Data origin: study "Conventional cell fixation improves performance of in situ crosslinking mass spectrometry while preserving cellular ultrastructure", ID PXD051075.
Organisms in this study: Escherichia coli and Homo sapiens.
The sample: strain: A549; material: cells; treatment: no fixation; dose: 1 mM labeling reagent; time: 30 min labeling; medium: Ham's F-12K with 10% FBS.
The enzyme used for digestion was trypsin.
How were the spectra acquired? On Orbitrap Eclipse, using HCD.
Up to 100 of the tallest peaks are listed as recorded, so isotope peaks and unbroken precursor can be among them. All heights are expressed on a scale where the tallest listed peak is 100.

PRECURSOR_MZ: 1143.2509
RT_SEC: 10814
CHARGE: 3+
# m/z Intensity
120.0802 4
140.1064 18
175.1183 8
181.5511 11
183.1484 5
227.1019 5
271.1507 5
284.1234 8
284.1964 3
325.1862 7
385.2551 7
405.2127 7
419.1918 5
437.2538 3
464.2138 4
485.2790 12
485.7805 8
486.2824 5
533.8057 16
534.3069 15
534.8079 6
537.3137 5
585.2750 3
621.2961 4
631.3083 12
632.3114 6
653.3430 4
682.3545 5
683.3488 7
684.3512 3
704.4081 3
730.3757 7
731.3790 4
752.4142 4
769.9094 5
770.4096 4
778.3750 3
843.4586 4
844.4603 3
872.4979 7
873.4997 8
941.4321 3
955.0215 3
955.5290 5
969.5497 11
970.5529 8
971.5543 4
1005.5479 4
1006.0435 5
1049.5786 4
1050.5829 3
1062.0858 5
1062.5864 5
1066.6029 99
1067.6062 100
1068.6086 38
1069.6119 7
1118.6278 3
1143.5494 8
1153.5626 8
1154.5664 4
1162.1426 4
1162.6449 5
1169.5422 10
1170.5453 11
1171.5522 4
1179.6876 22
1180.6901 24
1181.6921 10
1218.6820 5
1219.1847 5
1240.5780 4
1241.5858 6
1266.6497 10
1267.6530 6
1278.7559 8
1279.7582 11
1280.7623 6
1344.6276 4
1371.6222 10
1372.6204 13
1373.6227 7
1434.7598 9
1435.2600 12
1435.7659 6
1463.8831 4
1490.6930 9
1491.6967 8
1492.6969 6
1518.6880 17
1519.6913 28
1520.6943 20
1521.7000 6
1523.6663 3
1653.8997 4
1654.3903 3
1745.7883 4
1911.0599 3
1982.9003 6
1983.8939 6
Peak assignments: 1067.6062 = y10 isotope, 1066.6029 = y10, 1068.6086 = y10 2nd isotope, 1519.6913 = b13 isotope, 1180.6901 = y11 isotope, 1179.6876 = y11, 1520.6943 = b13 2nd isotope, 1518.6880 = b13, 533.8057 = y10++, 534.3069 = y10++ isotope, 1372.6204 = b12 isotope, 485.2790 = y9++, 1279.7582 = y12 isotope, 969.5497 = y9, 1170.5453 = b10 isotope, 1371.6222 = b12, 1181.6921 = y11 2nd isotope, 1169.5422 = b10, 1490.6930 = a13, 970.5529 = y9 isotope, 1491.6967 = a13 isotope, 485.7805 = y9++ isotope, 284.1234 = internal PEG, 175.1183 = y1, 1278.7559 = y12, 385.2551 = y3, 683.3488 = b6, 1069.6119 = y10 3rd isotope, 872.4979 = y8, 1373.6227 = b12 2nd isotope, 534.8079 = y10++ 2nd isotope, 1280.7623 = y12 2nd isotope, 1492.6969 = a13 2nd isotope, 1241.5858 = b11 isotope, 1521.7000 = b13 3rd isotope, 955.5290 = y17++, 271.1507 = b2, 486.2824 = y9++ 2nd isotope, 1049.5786 = y10-NH3, 1240.5780 = b11, 120.0802 = imm(F), 971.5543 = y9 2nd isotope, 1463.8831 = y13, 1171.5522 = b10 2nd isotope, 941.4321 = b8, 1050.5829 = y10-NH3 isotope, 704.4081 = y6, 585.2750 = b10++, 684.3512 = b6 isotope
Peptide candidates: {"NRPLSDEELDAMFPEGYK(+57.02)VLPPPAGYVPIR": "90%"}
Mods: carbamidomethylation on K18
Formula: C156H239N39O46S
Monoisotopic mass: 3426.7282 Da
Explained intensity: 69%
Backbone bonds with an ion: 16 of 29
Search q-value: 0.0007
Observed mass: 3426.731 Da
Order not shown by the fragments: N1-R2, P3-D6, L9-D10, P14-Y17, P23-A24, G25-V27, P28-I29